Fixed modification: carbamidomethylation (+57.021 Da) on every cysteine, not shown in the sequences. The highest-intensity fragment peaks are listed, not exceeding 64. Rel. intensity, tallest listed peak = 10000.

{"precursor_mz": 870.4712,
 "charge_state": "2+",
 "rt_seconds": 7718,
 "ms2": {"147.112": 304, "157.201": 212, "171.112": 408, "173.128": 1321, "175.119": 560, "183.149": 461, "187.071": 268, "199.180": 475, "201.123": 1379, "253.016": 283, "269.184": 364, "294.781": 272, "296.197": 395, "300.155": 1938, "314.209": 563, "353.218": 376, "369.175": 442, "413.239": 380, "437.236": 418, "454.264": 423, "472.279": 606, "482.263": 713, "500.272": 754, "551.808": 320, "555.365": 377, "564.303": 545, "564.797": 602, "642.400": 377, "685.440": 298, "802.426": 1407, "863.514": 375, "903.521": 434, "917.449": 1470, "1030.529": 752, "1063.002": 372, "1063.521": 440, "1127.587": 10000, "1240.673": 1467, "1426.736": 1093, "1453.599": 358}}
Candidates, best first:
1. SLLGELPIDCSPALVR (very strong)
Calculated monoisotopic mass: 1738.9288 Da
Precursor error: -0.5 ppm
Intensity explained: 80%
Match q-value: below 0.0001
Taxon: Homo sapiens
Residues whose order the peaks leave open: S1-L2, G4-E5, P12-V15
Ions assigned: internal-LG at 171.11, a2 at 173.13, y1 at 175.12, internal-GE at 187.07, b2 at 201.12, b3-18 at 296.20, internal-LGE at 300.16, b3 at 314.21, b4-18 at 353.22, internal-LLGE at 413.24, a5 at 472.28, b5-18 at 482.26, b5 at 500.27, y5 at 555.37, y10(2+) at 564.30, y6 at 642.40, y7 at 802.43, y8 at 917.45, y9 at 1030.53, y10 at 1127.59, y11 at 1240.67, y13 at 1426.74

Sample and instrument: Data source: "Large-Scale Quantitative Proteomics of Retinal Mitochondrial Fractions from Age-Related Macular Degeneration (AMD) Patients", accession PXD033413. The sample was taken from Homo sapiens. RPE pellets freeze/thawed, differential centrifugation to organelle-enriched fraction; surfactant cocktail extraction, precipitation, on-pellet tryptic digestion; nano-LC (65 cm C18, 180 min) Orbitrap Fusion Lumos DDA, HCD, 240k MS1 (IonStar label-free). The sample: material: retinal pigment epithelium, organelle-enriched fraction; clinical group: early AMD (Minnesota Grading System stage 2). The digesting enzyme was trypsin. MS/MS acquired on Orbitrap Fusion Lumos.